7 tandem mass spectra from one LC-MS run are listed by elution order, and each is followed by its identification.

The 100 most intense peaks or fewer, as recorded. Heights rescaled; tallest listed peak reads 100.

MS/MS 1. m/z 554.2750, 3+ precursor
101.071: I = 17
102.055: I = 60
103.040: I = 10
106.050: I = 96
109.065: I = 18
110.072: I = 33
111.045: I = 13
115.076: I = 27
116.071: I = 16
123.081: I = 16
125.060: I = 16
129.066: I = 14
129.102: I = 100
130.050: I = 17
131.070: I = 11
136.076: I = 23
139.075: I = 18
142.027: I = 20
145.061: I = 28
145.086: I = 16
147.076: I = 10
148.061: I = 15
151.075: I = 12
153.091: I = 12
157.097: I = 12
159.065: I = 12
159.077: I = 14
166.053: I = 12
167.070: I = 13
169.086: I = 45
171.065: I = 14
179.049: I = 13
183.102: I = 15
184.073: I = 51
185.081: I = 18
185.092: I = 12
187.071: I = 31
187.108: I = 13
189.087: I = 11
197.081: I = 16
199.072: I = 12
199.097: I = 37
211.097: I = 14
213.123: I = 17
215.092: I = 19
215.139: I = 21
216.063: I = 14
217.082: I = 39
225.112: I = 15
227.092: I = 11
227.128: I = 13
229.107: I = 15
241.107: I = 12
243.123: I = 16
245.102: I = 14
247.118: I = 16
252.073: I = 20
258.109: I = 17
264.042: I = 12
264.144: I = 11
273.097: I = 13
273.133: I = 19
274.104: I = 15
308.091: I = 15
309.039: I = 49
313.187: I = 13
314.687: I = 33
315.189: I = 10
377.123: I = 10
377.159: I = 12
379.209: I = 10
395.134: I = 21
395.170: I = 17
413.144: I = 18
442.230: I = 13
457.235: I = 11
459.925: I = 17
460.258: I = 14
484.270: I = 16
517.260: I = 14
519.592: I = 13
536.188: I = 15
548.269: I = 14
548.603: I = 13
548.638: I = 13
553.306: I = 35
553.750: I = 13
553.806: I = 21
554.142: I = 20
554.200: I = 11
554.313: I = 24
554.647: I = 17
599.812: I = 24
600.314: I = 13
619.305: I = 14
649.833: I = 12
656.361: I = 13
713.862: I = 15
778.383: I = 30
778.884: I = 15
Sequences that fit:
1) PSKETIEQEKQAGES (very strong)
Precursor error: +4.8 ppm
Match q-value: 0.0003
Source protein: Thymosin beta-4 (Tmsb4x, P20065)
What each peak is:
ion	m/z
imm(Q)	101.071
imm(E)	102.055
y1+	106.050
b3++	157.097
b2+	185.092
y2-H2O+	217.082
y3-H2O+	274.104
b3+	313.187
b4+	442.230
b8++	457.235
p-H2O+++	548.269
p-H2O+++ iso1	548.603
y6+	619.305
b11++	649.833
b6+	656.361
b13++	713.862
b14++	778.383
b14++ iso1	778.884

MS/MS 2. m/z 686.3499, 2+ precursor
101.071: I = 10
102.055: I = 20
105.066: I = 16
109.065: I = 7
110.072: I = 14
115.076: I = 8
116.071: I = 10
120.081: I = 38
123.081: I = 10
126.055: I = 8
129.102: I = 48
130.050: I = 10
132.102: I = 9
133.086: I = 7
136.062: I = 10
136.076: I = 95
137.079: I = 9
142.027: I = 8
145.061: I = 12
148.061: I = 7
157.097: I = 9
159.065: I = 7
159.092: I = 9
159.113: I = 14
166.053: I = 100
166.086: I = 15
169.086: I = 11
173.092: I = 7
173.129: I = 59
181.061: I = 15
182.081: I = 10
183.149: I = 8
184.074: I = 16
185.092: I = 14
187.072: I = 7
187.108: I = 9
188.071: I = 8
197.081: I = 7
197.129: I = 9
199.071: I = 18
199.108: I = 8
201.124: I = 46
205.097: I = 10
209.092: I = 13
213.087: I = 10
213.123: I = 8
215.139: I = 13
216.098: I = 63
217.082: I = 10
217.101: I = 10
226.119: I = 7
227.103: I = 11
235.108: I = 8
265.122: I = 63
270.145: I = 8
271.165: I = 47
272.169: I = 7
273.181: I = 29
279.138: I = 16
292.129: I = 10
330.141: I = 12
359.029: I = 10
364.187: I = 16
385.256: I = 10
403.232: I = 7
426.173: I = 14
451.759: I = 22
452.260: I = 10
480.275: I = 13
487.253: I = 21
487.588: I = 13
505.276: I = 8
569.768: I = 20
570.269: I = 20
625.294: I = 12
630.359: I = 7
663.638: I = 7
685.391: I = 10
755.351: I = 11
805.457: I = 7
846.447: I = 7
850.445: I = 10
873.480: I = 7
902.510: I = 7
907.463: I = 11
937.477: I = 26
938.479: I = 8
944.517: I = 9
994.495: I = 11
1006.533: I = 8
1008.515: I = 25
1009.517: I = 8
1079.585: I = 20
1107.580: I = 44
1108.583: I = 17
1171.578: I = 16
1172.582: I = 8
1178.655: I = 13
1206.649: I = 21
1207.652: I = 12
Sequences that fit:
1) SLYASGRTTGIVM(ox) (strong)
Precursor error: -0.8 ppm
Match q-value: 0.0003
What each peak is:
ion	m/z
y1-CH4SO+	102.055
imm(Y)	136.076
imm(Y) iso1	137.079
y1+	166.053
a2+	173.129
b2+	201.124
ASG internal	216.098
ASG internal iso1	217.101
y2+	265.122
b3+	364.187
y8+	850.445
y9-CH4SO+	873.480
b9+	937.477
b9+ iso1	938.479
y10-CH4SO+	944.517
b10+	994.495
y10+	1008.515
y10+ iso1	1009.517
a11+	1079.585
b11+	1107.580
b11+ iso1	1108.583
y11+	1171.578
y11+ iso1	1172.582
a12+	1178.655
b12+	1206.649
b12+ iso1	1207.652

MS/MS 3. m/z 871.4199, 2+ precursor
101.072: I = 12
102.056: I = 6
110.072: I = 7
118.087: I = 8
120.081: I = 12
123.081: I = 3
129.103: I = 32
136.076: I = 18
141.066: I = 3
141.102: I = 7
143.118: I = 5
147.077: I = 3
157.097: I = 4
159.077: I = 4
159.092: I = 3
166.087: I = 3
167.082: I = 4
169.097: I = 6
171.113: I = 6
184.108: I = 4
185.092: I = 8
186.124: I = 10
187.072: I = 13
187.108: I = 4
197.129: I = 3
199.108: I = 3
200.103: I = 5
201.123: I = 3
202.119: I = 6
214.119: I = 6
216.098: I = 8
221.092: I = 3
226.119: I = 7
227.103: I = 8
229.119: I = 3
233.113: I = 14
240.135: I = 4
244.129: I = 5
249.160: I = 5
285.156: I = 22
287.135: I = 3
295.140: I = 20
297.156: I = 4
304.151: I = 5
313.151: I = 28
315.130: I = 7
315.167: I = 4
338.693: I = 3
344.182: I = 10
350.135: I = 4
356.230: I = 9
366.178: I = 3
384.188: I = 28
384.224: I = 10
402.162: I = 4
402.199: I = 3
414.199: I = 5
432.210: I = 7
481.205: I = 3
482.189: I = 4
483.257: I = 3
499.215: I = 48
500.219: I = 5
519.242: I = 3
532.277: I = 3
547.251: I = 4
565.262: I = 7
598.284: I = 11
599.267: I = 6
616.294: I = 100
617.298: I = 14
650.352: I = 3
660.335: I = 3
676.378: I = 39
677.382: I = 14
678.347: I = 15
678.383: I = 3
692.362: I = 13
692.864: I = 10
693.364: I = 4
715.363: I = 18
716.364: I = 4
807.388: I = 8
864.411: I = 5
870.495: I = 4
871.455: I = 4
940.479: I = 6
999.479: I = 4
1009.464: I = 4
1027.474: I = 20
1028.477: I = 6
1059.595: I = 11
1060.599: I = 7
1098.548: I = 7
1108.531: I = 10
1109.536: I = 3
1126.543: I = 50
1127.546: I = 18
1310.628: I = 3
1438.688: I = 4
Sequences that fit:
1) ADKSYIEGYVPSQADV (very strong)
Precursor error: +2.6 ppm
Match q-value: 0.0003
Source protein: Elongation factor 1-beta (Eef1b, O70251)
What each peak is:
ion	m/z
imm(Q)	101.072
imm(E)	102.056
y1+	118.087
imm(Y)	136.076
PS-CO internal	157.097
a2+	159.077
PS-H2O internal	167.082
PS internal	185.092
b2+	187.072
VP internal	197.129
QA internal	200.103
SQ internal	216.098
GY internal	221.092
y2+	233.113
DK internal	244.129
SQA internal	287.135
PSQ-H2O internal	295.140
b3-H2O+	297.156
y3+	304.151
PSQ internal	313.151
QAD internal	315.130
b3+	315.167
EGY internal	350.135
b4-H2O+	384.188
SQAD internal	402.162
b4+	402.199
y4-H2O+	414.199
y4+	432.210
PSQAD internal	499.215
PSQAD internal iso1	500.219
y5+	519.242
b5-H2O+	547.251
b5+	565.262
y6-H2O+	598.284
y6-NH3+	599.267
y6+	616.294
y6+ iso1	617.298
a6+	650.352
b6-H2O+	660.335
b6+	678.347
y7+	715.363
y7+ iso1	716.364
b7+	807.388
b8+	864.411
a9+	999.479
b9-H2O+	1009.464
b9+	1027.474
b9+ iso1	1028.477
a10+	1098.548
b10-H2O+	1108.531
b10-H2O+ iso1	1109.536
b10+	1126.543
b10+ iso1	1127.546
b12+	1310.628
b13+	1438.688

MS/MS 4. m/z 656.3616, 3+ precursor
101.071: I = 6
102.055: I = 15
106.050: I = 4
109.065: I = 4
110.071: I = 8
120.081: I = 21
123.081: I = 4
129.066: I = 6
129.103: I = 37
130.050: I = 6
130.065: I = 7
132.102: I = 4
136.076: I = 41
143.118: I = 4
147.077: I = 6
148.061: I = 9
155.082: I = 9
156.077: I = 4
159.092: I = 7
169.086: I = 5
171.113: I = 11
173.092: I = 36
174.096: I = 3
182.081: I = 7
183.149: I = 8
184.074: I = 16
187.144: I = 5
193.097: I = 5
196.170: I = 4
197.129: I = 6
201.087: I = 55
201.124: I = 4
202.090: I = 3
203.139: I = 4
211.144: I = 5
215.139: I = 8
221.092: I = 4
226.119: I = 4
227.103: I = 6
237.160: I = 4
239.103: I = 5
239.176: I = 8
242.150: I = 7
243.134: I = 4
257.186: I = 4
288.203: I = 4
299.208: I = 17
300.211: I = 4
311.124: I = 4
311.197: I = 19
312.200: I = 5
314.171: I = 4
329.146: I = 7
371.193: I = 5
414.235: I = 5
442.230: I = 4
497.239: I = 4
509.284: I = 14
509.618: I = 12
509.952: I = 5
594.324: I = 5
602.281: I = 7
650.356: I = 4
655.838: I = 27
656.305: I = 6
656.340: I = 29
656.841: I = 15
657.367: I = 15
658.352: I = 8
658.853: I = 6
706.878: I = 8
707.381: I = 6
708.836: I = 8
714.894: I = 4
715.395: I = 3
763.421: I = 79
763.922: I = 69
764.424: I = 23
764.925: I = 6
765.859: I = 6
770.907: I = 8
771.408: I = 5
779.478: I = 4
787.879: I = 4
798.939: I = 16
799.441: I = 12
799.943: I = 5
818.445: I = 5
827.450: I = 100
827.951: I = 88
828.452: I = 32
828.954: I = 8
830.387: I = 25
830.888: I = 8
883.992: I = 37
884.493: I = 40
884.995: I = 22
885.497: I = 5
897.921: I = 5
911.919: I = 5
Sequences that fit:
1) AEIGAPIQGSREELVERL (very strong)
Precursor error: +7.4 ppm
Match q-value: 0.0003
Source protein: Splicing factor 3B subunit 2 (Sf3b2, Q3UJB0)
What each peak is:
ion	m/z
imm(Q)	101.071
imm(E)	102.055
GA internal	129.066
y1+	132.102
IG-CO internal	143.118
IG internal	171.113
a2+	173.092
a2+ iso1	174.096
PI-CO internal	183.149
b2+	201.087
b2+ iso1	202.090
PI internal	211.144
EI-CO internal	215.139
GAP internal	226.119
IQ internal	242.150
EI internal	243.134
y2+	288.203
b3+	314.171
b4+	371.193
a5+	414.235
b5+	442.230
y10++	594.324
p-H2O+++	650.356
y11++	658.352
y11++ iso1	658.853
y12++	714.894
y12++ iso1	715.395
y13++	763.421
y13++ iso1	763.922
y13++ iso2	764.424
y13++ iso3	764.925
y14++	798.939
y14++ iso1	799.441
y14++ iso2	799.943
y15-H2O++	818.445
y15++	827.450
y15++ iso1	827.951
y15++ iso2	828.452
y15++ iso3	828.954
y16++	883.992
y16++ iso1	884.493
y16++ iso2	884.995
y16++ iso3	885.497

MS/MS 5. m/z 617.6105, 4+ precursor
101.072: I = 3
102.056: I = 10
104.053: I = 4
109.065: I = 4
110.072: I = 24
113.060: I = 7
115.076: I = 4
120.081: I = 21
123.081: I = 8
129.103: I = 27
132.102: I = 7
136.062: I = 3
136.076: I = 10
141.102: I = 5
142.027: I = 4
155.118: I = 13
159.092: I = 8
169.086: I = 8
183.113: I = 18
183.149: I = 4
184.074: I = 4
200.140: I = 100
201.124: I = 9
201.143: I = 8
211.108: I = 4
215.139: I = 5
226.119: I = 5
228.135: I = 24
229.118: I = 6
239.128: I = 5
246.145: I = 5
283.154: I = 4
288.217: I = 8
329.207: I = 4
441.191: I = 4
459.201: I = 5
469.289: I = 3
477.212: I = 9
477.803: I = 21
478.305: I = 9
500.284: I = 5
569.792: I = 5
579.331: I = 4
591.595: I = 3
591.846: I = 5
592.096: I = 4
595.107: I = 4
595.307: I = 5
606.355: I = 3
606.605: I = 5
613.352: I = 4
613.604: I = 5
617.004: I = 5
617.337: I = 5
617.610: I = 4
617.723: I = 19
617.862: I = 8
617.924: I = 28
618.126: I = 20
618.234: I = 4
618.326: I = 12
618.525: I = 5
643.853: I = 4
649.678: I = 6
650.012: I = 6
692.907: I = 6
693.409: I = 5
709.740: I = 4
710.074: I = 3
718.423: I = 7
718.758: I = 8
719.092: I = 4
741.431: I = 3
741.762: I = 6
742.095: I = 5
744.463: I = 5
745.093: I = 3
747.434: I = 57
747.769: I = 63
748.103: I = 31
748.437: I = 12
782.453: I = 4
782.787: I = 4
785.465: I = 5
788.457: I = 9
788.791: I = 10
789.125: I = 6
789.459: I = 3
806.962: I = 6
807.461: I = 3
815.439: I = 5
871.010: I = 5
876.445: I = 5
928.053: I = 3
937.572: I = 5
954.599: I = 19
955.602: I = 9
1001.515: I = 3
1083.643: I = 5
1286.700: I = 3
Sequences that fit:
1) NLSGNKIKDLSTIEPLKKLENL (very strong)
Precursor error: +2.9 ppm
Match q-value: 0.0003
Source protein: Acidic leucine-rich nuclear phosphoprotein 32 family member A (Anp32a, O35381)
What each peak is:
ion	m/z
imm(E)	102.056
y1+	132.102
LS-H2O internal	183.113
a2+	200.140
LS internal	201.124
a2+ iso1	201.143
b2-NH3+	211.108
TI internal	215.139
b2+	228.135
y2-NH3+	229.118
y2+	246.145
y8-NH3++	469.289
y8++	477.803
y8++ iso1	478.305
p-NH3++++	613.352
p-NH3++++ iso1	613.604
p++++	617.610
p++++ iso1	617.862
y19+++	718.423
y19+++ iso1	718.758
y19+++ iso2	719.092
b20+++	741.431
b20+++ iso1	741.762
b20+++ iso2	742.095
y6+	744.463
y20+++	747.434
y20+++ iso1	747.769
y20+++ iso2	748.103
y20+++ iso3	748.437
y14++	806.962
y14++ iso1	807.461
y15++	871.010
y8-NH3+	937.572
y8+	954.599
y8+ iso1	955.602
y9+	1083.643

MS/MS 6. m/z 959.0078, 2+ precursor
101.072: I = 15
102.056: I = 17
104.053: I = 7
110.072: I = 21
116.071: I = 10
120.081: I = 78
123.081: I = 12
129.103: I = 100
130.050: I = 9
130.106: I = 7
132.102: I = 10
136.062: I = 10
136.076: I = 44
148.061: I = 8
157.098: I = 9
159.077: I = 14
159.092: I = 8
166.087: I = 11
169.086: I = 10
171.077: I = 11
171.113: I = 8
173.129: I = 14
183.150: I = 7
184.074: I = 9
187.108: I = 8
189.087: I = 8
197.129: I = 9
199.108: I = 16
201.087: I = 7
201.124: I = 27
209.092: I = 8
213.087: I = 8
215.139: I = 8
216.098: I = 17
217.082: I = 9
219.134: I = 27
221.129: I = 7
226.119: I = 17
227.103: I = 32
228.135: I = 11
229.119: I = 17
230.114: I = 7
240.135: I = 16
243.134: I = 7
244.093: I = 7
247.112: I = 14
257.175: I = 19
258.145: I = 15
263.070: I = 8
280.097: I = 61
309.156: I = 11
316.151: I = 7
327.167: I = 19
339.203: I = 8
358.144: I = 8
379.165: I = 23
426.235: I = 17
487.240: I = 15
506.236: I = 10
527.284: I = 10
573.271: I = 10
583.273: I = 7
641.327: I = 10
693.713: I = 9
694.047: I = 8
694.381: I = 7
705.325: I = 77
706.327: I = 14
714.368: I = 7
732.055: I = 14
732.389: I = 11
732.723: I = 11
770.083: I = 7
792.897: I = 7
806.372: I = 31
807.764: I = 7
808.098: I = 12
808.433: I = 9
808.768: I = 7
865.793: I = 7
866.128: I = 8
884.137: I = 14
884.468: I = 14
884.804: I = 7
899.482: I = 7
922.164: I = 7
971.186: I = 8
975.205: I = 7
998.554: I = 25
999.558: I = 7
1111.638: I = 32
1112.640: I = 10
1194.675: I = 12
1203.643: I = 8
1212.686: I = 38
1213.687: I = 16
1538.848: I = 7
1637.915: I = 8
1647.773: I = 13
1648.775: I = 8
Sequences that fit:
1) GVTVDELGKVLTPTQVM(ox)N (very strong)
Precursor error: +4.5 ppm
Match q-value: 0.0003
Source protein: Phosphatidylethanolamine-binding protein 1 (Pebp1, P70296)
What each peak is:
ion	m/z
imm(Q)	101.072
imm(E)	102.056
imm(M)	104.053
a2+	129.103
a2+ iso1	130.106
b2+	157.098
y2-CH4SO+	216.098
b3-H2O+	240.135
b3+	258.145
y2-NH3+	263.070
y2+	280.097
PTQ-H2O internal	309.156
TVD internal	316.151
PTQ internal	327.167
b4-H2O+	339.203
y3+	379.165
PTQV internal	426.235
PTQVM(ox) internal	573.271
b6-H2O+	583.273
y6-CH4SO+	641.327
y6+	705.325
y6+ iso1	706.327
b7+	714.368
y7+	806.372
b17-NH3++	884.468
b9+	899.482
b10+	998.554
b10+ iso1	999.558
b11+	1111.638
b11+ iso1	1112.640
b12-H2O+	1194.675
y11+	1203.643
b12+	1212.686
b12+ iso1	1213.687
b15+	1538.848
b16+	1637.915

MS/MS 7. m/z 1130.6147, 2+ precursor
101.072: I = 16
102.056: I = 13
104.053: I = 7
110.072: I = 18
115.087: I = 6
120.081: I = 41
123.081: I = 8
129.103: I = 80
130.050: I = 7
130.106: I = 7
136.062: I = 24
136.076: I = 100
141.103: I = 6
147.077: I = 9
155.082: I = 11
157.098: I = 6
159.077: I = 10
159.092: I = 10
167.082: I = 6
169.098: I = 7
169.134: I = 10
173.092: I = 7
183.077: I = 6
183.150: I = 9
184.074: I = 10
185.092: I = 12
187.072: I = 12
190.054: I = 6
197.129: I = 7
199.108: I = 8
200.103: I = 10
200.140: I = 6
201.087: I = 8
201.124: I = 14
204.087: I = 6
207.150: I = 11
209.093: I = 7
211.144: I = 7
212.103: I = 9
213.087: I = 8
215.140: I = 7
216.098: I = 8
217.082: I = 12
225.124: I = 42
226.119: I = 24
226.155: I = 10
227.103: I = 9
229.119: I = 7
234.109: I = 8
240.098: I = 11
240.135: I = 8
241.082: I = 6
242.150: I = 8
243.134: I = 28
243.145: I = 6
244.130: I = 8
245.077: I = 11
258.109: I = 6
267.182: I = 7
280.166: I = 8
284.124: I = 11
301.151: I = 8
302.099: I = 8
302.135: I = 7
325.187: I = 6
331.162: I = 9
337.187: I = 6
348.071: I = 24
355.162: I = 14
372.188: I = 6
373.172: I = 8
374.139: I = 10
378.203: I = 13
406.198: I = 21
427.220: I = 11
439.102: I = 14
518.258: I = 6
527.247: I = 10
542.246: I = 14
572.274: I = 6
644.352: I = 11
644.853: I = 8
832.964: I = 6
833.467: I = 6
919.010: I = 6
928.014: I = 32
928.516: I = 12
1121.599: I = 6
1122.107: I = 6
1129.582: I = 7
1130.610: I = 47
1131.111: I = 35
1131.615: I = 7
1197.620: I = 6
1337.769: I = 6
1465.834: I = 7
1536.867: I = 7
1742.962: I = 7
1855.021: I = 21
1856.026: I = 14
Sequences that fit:
1) (ac)-SLYPSLEDLKVDKVIQAQTA (strong)
Precursor error: +6.6 ppm
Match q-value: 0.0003
Source protein: Syntenin-1 (Sdcbp, O08992)
What each peak is:
ion	m/z
imm(Q)	101.072
a1+	102.056
b1+	130.050
imm(Y)	136.076
y2-H2O+	173.092
a2+	215.140
b2-H2O+	225.124
b2+	243.134
y3-H2O+	301.151
y3-NH3+	302.135
y4-H2O+	372.188
y4-NH3+	373.172
a3+	378.203
b3+	406.198
PSLE internal	427.220
y5+	518.258
PSLED internal	542.246
b5-H2O+	572.274
b11++	644.352
b11++ iso1	644.853
y17-H2O++	919.010
y17++	928.014
y17++ iso1	928.516
p-H2O++	1121.599
p-H2O++ iso1	1122.107
p++	1130.610
p++ iso1	1131.111
p++ iso2	1131.615
b15+	1742.962
y17+	1855.021
y17+ iso1	1856.026

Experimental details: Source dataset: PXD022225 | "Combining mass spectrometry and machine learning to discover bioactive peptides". The material is from Mus musculus. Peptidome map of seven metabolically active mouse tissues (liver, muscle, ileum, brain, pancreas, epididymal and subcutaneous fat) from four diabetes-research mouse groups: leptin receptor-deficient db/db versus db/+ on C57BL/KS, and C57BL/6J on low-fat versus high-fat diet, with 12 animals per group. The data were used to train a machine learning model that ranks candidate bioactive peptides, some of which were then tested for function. The sample: material: brain; strain: C57BL/KS; genotype: Lepr db/+; health: lean control; time: age 15 weeks. Digestion protocol: none (no protease). Fragmented by HCD.